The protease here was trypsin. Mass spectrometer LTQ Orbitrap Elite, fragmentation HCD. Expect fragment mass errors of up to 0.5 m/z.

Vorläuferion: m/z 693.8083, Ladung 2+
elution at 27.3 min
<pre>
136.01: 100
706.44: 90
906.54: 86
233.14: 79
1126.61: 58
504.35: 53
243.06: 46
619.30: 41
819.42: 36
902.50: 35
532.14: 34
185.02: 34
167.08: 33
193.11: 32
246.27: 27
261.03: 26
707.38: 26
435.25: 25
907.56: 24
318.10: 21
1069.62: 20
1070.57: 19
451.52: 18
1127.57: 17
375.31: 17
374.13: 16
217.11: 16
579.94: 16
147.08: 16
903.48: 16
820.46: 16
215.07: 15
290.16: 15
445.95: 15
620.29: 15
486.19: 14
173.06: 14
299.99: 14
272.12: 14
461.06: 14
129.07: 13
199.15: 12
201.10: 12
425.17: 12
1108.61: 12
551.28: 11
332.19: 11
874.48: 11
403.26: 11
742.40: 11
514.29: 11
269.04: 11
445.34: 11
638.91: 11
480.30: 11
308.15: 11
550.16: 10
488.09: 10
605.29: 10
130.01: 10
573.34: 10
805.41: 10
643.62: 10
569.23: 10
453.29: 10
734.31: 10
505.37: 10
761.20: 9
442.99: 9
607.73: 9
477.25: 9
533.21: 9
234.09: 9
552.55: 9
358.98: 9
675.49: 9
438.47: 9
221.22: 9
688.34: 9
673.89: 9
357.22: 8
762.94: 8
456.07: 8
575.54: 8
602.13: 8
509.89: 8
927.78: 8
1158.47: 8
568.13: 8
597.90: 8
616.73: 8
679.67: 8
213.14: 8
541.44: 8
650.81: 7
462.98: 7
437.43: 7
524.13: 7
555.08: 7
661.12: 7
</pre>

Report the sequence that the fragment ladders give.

The 2+ precursor ion, m/z 693.8083, has neutral mass 1385.602 Da.

y series, read from the C-terminus, starting from water plus a proton (19.018):
y1 147.08: +128.06 = K/Q
y2 246.27: +99.19 = V
y3 375.31: +129.04 = E
y4 504.35: +129.04 = E
y5 619.30: +114.95 = D
y6 706.44: +87.14 = S
y7 819.42: +112.98 = L/I
y8 906.54: +87.12 = S
y9 1069.62: +163.08 = Y
y10 1126.61: +56.99 = G
The gap from the last y ion to the whole peptide (MH+) is 260.00, which corresponds to a gap that may be E + M, or F + L/I, or L/I + M(+15.99), or P + Y (this step gives no order)

In the b series, reading runs from the N-terminus and begins at a proton (1.007):
b2 261.03: +260.02 = a gap that may be E + M, or F + L/I, or L/I + M(+15.99), or P + Y (this step gives no order)
b3 318.10: +57.07 = G

These steps get as far as {260.02}GYSLSDEEV(K/Q), leaving the gaps open. L stands for leucine or isoleucine, which have the same mass.

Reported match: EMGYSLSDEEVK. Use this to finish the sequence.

- EM: calculated 260.083, observed 260.02
Peptide mass: 1385.602 Da (calculated).

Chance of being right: 99%
Peak annotations: {"y1": 147.08, "y2": 246.27, "y3": 375.31, "y4": 504.35, "y5": 619.30, "y6": 706.44, "y7": 819.42, "y8": 906.54, "y9": 1069.62, "y10": 1126.61, "b2": 261.03, "b3": 318.10, "y6-H2O": 688.34, "y10-H2O": 1108.61, "y10-H2O(2+)": 555.08, "b2-H2O": 243.06, "a2": 233.14, "a3": 290.16, "a4": 453.29, "immonium Y": 136.01, "y4 isotope": 505.37, "y5 isotope": 620.29, "y6 isotope": 707.38, "y7 isotope": 820.46, "y8 isotope": 907.56, "y10 isotope": 1127.57}